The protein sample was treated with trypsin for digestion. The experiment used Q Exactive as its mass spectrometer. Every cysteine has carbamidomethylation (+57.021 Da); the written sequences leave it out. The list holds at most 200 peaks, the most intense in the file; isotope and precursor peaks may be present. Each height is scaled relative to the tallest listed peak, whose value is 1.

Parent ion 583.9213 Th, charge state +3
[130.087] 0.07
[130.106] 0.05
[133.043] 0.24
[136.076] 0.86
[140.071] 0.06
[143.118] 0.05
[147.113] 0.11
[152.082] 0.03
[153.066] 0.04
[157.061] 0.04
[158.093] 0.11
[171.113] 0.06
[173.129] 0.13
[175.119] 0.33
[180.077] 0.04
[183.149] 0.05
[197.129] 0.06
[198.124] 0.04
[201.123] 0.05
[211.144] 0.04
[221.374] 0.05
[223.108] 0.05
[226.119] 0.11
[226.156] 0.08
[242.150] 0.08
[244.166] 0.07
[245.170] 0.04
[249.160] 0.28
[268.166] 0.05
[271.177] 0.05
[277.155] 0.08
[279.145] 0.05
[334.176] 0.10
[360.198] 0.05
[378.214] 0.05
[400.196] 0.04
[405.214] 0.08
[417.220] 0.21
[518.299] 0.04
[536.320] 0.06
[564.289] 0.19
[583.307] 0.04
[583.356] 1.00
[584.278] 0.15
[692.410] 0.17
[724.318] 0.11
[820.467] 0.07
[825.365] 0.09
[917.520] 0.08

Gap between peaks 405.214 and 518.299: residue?
The gap amounts to 113.085; the matching residue is leucine or isoleucine (L/I) at residue mass 113.084.

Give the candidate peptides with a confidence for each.
YLGAICSCTCFGGQR, high

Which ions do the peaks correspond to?
133.043,imm. C(cam)
136.076,imm. Y
143.118,internal-LG-CO
158.093,y1-NH3
171.113,internal-LG
175.119,y1
242.150,internal-LGA
249.160,a2
277.155,b2
334.176,b3
360.198,y3
400.196,y4-NH3
405.214,b4
417.220,y4
518.299,b5
564.289,y5
724.318,y6
825.365,y7

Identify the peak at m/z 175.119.
You are looking at y1 at m/z 175.119, which corresponds to the last residue (R), charge 1+.

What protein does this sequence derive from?
Fibronectin (FN1, Q28377), residues 2403 to 2417 (shared; other genes: 1).